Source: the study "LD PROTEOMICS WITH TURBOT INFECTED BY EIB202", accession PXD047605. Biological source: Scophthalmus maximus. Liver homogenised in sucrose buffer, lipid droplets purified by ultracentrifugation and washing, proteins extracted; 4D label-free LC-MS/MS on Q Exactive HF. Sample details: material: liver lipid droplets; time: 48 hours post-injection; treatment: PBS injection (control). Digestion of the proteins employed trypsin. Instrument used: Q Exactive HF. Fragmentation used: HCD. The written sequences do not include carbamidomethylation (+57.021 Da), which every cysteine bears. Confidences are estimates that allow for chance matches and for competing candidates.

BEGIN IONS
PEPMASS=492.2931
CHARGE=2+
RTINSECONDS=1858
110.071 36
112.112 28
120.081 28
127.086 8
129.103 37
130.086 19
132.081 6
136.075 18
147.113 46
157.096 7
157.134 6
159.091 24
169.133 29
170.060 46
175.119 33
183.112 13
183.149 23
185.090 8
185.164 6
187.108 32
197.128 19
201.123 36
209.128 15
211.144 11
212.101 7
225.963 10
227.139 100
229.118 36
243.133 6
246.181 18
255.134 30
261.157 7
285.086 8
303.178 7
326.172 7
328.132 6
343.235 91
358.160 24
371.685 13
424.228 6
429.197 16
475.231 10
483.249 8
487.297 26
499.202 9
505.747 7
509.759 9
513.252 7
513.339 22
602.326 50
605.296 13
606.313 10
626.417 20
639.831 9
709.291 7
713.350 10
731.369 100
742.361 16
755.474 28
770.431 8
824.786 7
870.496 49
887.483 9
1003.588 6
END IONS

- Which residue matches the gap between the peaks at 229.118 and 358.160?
  The spacing of 129.042 matches glutamate (E), whose residue mass is 129.043.

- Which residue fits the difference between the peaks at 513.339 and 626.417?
  The two peaks differ by 113.078; this matches leucine or isoleucine (L/I), residue mass 113.084.

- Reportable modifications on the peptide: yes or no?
  Yes, it has deamidation on N2.

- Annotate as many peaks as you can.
  343.235 [y3], 870.496 [y8], 147.113 [y1], 129.103 [y1-H2O], 229.118 [b2], 201.123 [a2], 755.474 [y7], 358.160 [b3], 513.339 [y5], 626.417 [y6], 130.086 [y1-NH3], 246.181 [y2], 429.197 [int. N(deam)EIA]

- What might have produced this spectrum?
  1) IN(deam)EIAVPVK [firm, 99%]

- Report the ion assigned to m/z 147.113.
  The peak at m/z 147.113 is y1: the last residue (K), charge 1+.